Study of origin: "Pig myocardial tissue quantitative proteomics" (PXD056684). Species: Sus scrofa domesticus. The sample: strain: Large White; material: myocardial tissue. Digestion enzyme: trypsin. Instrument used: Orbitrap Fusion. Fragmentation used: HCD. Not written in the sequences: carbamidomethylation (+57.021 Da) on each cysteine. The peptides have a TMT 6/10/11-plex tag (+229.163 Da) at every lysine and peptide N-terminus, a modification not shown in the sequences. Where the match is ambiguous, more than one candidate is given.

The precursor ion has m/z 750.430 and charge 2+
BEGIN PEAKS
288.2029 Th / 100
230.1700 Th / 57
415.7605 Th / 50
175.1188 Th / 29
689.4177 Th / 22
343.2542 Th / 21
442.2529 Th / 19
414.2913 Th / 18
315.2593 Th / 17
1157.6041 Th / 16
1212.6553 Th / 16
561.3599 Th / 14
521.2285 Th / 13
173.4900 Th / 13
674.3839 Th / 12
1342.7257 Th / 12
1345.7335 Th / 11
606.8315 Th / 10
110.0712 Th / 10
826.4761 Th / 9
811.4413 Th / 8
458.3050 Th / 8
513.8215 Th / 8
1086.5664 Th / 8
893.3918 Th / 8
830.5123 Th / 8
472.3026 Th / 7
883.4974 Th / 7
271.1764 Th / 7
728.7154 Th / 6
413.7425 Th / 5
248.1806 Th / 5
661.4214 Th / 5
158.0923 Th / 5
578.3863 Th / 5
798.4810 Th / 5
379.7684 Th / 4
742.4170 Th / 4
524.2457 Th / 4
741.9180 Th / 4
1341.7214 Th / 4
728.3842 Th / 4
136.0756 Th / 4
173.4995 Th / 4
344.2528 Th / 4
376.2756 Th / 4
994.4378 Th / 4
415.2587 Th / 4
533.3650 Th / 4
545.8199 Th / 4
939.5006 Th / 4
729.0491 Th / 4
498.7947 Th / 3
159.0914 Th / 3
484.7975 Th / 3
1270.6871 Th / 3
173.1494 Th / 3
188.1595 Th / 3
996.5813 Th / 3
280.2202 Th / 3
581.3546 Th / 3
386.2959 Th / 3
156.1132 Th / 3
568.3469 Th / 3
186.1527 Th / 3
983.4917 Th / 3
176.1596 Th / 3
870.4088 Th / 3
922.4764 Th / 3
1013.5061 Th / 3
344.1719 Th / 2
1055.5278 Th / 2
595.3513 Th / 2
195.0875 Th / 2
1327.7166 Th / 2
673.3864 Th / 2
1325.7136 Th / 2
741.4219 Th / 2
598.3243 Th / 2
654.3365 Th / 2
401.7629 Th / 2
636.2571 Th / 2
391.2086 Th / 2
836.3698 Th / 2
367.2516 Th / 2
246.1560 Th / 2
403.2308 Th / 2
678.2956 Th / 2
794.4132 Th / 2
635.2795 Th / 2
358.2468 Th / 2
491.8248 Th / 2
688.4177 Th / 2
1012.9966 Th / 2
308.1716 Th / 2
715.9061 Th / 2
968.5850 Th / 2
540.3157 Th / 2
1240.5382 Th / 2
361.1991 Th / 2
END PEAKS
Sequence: IAFQHGITDLR
Certainty: 0.99
Modifications: only the fixed ones
Calculated mass: 1498.8459 Da
Share of listed intensity explained: 62%
Cleavages seen: 10 of 10
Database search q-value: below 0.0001
Observed mass: 1498.845 Da
Labelled peaks:
y(1): 175.12
y(2): 288.20
y(3): 403.23
y(6): 674.38
y(7): 811.44
y(8): 939.50
y(9): 1086.57
y(10): 1157.60
b(1): 343.25
b(2): 414.29
b(3): 561.36
b(4): 689.42
b(5): 826.48
b(5)^2: 413.74
b(6): 883.50
b(6)^2: 442.25
b(7): 996.58
b(7)^2: 498.79
b(9): 1212.66
b(9)^2: 606.83
y(1)-17: 158.09
y(2)-17: 271.18
y(7)-17: 794.41
y(8)-17: 922.48
b(8)-18^2: 540.32
b(9)-17^2: 598.32
a(1): 315.26
a(2): 386.30
a(3): 533.37
a(4): 661.42
a(5): 798.48
a(7): 968.59
parent-18^2: 741.42
parent-17^2: 741.92
HG internal: 195.09
HGI internal: 308.17
imm. H: 110.07
whole tag: 230.17
parent-17^2 13C: 742.42
Probably mixed in: KGADIM[Oxidation]YTGTVDCWR (3+, m/z 749.71): y(2) 361.20, y(3) 521.23, y(4) 636.26, b(4) 830.51, y(6) 836.37, y(7) 893.39, y(8) 994.44